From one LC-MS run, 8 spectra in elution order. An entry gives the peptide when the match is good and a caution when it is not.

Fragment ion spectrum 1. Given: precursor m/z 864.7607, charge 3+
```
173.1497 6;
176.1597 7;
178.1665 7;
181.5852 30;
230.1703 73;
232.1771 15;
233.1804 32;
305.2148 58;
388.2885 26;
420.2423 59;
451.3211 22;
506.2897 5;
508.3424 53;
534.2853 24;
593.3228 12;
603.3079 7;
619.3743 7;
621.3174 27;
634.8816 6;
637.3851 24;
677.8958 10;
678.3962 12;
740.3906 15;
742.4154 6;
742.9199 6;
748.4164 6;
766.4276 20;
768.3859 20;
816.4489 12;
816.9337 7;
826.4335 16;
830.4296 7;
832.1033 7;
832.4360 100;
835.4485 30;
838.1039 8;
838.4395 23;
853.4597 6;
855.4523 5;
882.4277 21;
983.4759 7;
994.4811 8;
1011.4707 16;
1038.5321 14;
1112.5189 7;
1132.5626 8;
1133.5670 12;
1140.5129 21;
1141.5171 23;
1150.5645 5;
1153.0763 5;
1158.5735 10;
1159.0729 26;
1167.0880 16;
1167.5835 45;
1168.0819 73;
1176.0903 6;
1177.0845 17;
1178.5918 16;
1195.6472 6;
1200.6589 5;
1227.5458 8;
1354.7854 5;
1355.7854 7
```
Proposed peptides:
  [TMTpro]-DNSFNEESK[TMTpro]S[Phospho]EEGK[TMTpro] - 0.90
  [TMTpro]-DNSFNEES[Phospho]K[TMTpro]SEEGK[TMTpro] - 0.05
Same sequence; the site is what is uncertain.
Identified fragments (best match):
mz,ion
420.24,b1
305.21,intact tag
508.34,y2
835.45,y5-H3PO4
621.32,b3
637.39,y3
534.29,b2
1141.52,b7 M+1
451.32,y1
882.43,b5
1140.51,b7
768.39,b4
766.43,y4
1011.47,b6
740.39,a4
678.40,y7-H3PO4(2+) M+1
593.32,a3
677.90,y7-H3PO4(2+)
1227.55,b8
1112.52,a7
1355.79,y7-H3PO4 M+1
983.48,a6
830.43,b9(2+)
603.31,b3-H2O
832.10,prec-H3PO4(3+)
619.37,y3-H2O
748.42,y4-H2O
742.92,y8-H3PO4(2+) M+1
742.42,y8-H3PO4(2+)
1354.79,y7-H3PO4
506.29,a2

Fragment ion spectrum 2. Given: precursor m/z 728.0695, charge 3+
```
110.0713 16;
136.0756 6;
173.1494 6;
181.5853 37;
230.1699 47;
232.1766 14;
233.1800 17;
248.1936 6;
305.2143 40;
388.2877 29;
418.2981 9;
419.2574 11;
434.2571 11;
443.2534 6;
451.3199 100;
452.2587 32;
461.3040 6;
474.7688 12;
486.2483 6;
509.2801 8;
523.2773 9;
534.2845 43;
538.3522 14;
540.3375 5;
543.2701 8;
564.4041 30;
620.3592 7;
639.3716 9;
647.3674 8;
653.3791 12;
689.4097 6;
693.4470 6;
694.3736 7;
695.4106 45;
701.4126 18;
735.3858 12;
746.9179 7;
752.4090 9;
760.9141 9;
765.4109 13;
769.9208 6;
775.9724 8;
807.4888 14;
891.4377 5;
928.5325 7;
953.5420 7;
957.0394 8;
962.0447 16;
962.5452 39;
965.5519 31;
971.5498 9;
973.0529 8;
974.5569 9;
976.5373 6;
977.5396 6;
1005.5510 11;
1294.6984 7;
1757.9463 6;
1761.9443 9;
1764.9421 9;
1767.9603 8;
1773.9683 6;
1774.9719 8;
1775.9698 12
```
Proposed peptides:
  [TMTpro]-NDLK[TMTpro]ES[Phospho]NEIK[TMTpro] - 0.99
Identified fragments:
mz,ion
451.32,y1
695.41,prec-H3PO4(3+)
534.28,b2
305.21,intact tag
564.40,y2
807.49,y4
419.26,b1
1005.55,y6-H3PO4
760.91,b8-H3PO4(2+)
639.37,b6-H3PO4(2+)
775.97,y8-H3PO4(2+)
647.37,b3
693.45,y3
540.34,b4(2+)

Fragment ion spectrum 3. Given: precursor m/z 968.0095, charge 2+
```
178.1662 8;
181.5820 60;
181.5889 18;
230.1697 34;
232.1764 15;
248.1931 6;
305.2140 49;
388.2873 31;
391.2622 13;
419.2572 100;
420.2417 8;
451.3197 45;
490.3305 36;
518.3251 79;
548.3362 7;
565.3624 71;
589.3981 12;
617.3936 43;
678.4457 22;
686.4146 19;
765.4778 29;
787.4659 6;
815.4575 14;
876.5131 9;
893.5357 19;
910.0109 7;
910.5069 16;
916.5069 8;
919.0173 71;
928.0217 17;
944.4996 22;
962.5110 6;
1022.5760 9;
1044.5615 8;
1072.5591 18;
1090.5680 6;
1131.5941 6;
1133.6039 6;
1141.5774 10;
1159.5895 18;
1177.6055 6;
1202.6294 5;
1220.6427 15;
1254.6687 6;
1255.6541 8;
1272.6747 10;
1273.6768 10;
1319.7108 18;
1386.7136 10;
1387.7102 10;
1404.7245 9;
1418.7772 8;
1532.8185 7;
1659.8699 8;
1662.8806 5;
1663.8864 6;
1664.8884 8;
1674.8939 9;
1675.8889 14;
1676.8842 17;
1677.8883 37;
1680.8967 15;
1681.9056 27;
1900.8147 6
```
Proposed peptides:
  [TMTpro]-NVVS[Phospho]EEQSINK[TMTpro] - 0.99
Identified fragments:
mz,ion
419.26,b1
518.33,b2
565.36,y2
919.02,prec-H3PO4(2+)
305.21,intact tag
451.32,y1
617.39,b3
490.33,a2
765.48,y4
678.45,y3
944.50,b6-H3PO4
893.54,y5
686.41,b4-H3PO4
1159.59,b8-H3PO4
1319.71,y9-H3PO4
1072.56,b7-H3PO4
1220.64,y8-H3PO4
815.46,b5-H3PO4
391.26,a1
589.40,a3
1273.68,b9-H3PO4 M+1
1272.67,b9-H3PO4
1387.71,b10-H3PO4 M+1
1386.71,b10-H3PO4
876.51,y5-NH3
1022.58,y6
1418.78,y10-H3PO4
548.34,y2-NH3
1133.60,y7-H2O

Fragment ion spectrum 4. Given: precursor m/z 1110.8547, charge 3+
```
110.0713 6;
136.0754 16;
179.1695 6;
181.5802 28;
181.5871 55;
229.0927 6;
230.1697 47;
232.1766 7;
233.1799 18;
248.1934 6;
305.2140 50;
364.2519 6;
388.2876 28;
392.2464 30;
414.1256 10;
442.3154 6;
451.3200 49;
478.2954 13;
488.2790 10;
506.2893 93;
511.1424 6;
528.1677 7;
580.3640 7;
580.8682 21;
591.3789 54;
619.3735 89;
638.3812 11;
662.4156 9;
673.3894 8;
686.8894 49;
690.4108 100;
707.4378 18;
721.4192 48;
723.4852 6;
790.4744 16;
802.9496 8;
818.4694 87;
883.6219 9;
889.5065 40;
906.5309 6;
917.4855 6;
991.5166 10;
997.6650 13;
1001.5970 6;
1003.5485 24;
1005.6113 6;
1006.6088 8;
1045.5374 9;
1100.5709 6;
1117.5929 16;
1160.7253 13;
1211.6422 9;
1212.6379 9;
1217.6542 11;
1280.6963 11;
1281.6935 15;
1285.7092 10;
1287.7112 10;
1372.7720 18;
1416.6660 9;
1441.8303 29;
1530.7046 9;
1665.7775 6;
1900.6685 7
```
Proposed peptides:
  [TMTpro]-SNIAQANNS[Phospho]DDNYPS[Phospho]DYNK[TMTpro]K[TMTpro] - 0.99
Identified fragments:
mz,ion
690.41,b4
506.29,b2
619.37,b3
818.47,b5
591.38,a3
305.21,intact tag
451.32,y1
721.42,y7-H3PO4(2+)
889.51,b6
392.25,b1
1441.83,y7-H3PO4
1003.55,b7
580.87,y4(2+)
136.08,immonium Y
1117.59,b8
790.47,a5
1160.73,y4
478.30,a2
997.67,y3
638.38,y5(2+)
488.28,b2-H2O
883.62,y2
662.42,a4
1416.67,b11-H3PO4
1530.70,b12-H3PO4
673.39,b4-NH3
802.95,y8-H3PO4(2+)
917.49,y10-H3PO4(2+)
1100.57,b8-NH3
364.25,a1
442.32,y2(2+)
229.09,internal NN
1665.78,prec(2+)

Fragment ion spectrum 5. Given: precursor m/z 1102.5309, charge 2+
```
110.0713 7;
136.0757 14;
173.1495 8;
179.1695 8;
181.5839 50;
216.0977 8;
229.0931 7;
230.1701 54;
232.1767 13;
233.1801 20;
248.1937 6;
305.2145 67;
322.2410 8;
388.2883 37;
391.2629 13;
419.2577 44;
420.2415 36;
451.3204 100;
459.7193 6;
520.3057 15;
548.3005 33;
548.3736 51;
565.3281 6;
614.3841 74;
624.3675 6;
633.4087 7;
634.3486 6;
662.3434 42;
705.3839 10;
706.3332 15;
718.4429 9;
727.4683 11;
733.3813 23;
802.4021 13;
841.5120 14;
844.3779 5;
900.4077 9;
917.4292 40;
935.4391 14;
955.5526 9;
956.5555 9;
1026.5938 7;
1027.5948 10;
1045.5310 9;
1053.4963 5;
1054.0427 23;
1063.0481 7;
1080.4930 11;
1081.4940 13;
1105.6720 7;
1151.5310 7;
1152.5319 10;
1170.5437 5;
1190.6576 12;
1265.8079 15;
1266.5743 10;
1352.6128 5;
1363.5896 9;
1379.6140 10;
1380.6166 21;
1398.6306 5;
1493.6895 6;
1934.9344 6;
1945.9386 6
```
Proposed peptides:
  [TMTpro]-NENAS[Phospho]DYANNIYK[TMTpro] - 0.99
Identified fragments:
mz,ion
451.32,y1
614.38,y2
305.21,intact tag
419.26,b1
662.34,b3
917.43,b6-H3PO4
548.30,b2
733.38,b4
520.31,a2
841.51,y4
136.08,immonium Y
391.26,a1
1081.49,b7-H3PO4 M+1
802.40,b5-H3PO4
1080.49,b7-H3PO4
727.47,y3
1152.53,b8-H3PO4 M+1
1379.61,b10-H3PO4
705.38,a4
956.56,y5 M+1
955.55,y5
1026.59,y6
229.09,internal NN
1151.53,b8-H3PO4
634.35,a3

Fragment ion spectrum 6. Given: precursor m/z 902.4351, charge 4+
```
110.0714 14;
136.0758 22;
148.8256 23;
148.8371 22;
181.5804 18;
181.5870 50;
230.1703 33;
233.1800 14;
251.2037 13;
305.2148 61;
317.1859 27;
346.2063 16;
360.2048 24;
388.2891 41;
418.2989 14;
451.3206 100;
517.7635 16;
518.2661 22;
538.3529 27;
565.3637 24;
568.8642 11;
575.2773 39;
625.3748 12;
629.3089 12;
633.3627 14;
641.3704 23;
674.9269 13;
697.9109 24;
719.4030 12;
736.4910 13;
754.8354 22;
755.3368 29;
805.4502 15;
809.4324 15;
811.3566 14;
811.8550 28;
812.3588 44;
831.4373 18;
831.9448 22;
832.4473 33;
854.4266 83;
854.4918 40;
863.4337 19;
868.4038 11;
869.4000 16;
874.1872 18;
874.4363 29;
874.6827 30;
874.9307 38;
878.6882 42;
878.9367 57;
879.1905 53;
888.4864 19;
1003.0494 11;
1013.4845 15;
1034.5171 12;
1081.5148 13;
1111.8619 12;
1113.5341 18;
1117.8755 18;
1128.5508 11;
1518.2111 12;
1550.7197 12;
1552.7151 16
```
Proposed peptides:
  [TMTpro]-RGDATNDDNEDNIINS[Phospho]NDDRLEVVSK[TMTpro] - 0.90
Identified fragments:
mz,ion
451.32,y1
305.21,intact tag
575.28,b8(2+)
832.45,y12-H3PO4(2+) M+2
538.35,y2
317.19,b3(2+)
831.94,y12-H3PO4(2+) M+1
831.44,y12-H3PO4(2+)
517.76,b7(2+)
805.45,b5
811.36,b12(2+)
633.36,b3
736.49,y4
625.37,y8(2+)
1034.52,b7

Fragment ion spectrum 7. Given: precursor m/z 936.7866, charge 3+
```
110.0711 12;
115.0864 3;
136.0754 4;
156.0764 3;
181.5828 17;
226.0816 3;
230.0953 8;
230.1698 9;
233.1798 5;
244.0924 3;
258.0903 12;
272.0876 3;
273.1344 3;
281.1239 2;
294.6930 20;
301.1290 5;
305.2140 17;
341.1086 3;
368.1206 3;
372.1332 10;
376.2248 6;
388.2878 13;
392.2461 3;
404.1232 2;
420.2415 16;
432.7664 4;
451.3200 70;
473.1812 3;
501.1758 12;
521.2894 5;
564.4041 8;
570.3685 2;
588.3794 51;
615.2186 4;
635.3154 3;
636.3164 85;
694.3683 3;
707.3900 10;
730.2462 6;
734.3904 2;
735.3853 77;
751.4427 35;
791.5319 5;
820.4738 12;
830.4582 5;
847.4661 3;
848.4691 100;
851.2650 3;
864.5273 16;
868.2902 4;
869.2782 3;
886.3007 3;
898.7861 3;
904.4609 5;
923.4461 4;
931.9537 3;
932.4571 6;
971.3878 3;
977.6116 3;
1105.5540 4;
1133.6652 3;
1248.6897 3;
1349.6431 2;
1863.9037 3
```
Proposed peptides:
  [TMTpro]-DTDVLPC[Carbamidomethyl]NENDS[Phospho]SIIYHK[TMTpro] - 0.60
  [TMTpro]-DTDVLPC[Carbamidomethyl]NENDSS[Phospho]IIYHK[TMTpro] - 0.35
Same sequence; the site is what is uncertain.
Identified fragments (best match):
mz,ion
848.47,b5
636.32,b3
735.39,b4
451.32,y1
588.38,y2
751.44,y3
294.69,y2(2+)
305.21,intact tag
864.53,y4
420.24,b1
820.47,a5
258.09,internal PC[Carbamidomethyl]
110.07,immonium H
501.18,internal PC[Carbamidomethyl]NE
707.39,a4
372.13,internal PC[Carbamidomethyl]N
230.10,internal PC[Carbamidomethyl]-CO
376.22,y3(2+)
730.25,internal PC[Carbamidomethyl]NEND
932.46,y13-H3PO4(2+) M+1
301.13,internal YH
830.46,b5-H2O
521.29,b2
136.08,immonium Y
432.77,y4(2+)
615.22,internal PC[Carbamidomethyl]NEN
1105.55,b7
244.09,internal NE
931.95,y13-H3PO4(2+)
273.13,internal YH-CO
977.61,y5
1248.69,y8-H3PO4
1133.67,y7-H3PO4
226.08,internal NE-H2O
392.25,a1
368.12,internal S[Phospho]SI
404.12,internal C[Carbamidomethyl]NE
570.37,y2-H2O

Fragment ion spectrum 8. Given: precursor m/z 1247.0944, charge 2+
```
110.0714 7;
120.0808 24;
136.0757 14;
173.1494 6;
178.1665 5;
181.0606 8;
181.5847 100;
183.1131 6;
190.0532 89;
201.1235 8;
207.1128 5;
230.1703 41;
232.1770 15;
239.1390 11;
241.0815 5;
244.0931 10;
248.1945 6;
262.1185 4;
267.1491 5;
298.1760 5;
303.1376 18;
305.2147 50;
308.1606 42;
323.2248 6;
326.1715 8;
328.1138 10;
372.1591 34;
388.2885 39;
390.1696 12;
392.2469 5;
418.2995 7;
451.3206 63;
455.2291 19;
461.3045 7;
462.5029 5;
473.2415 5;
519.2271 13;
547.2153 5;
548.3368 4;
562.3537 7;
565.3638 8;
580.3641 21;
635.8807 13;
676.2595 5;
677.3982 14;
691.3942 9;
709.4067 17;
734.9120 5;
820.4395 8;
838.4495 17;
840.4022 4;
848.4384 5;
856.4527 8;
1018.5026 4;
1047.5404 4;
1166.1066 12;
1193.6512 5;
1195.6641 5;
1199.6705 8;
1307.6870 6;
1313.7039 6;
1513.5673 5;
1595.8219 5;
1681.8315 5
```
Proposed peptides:
  [Acetyl]-M[Oxidation]ISFFNEDT[Phospho]K[TMTpro]EEEK[TMTpro] - 0.99
Identified fragments:
mz,ion
190.05,b1
451.32,y1
305.21,intact tag
372.16,b3-H2O
120.08,immonium F
580.36,y2
303.14,b2
838.45,y4
709.41,y3
519.23,b4-H2O
390.17,b3
239.14,b2-CH4SO
691.39,y3-H2O
856.45,y9-H3PO4(2+)
326.17,b3-CH4SO
820.44,y4-H2O
562.35,y2-H2O
734.91,y7-H3PO4(2+)
473.24,b4-CH4SO

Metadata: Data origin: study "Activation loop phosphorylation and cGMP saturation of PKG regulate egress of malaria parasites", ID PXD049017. The sample under study is from Plasmodium falciparum 3D7. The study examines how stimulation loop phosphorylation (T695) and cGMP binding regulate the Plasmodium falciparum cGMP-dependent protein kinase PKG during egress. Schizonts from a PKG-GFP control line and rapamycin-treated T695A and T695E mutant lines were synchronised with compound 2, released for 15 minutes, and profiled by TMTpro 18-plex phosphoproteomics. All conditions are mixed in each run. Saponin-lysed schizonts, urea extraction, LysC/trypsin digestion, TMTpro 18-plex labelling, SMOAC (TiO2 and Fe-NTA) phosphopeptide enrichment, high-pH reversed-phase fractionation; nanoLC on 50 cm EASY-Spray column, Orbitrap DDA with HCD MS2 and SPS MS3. Recorded for this sample: strain: 3D7; material: schizonts; treatment: compound 2 for 2 h then washout for 15 min; extract: phosphopeptides (SMOAC TiO2 and Fe-NTA), high pH reversed-phase fraction; tmt mix: PKG-GFP control, pkg T695A and pkg T695E lines (rapamycin treated), 3 biological x 2 technical replicates; fraction: 4. Protease used: trypsin. MS instrument: Orbitrap Eclipse | fragmentation: HCD.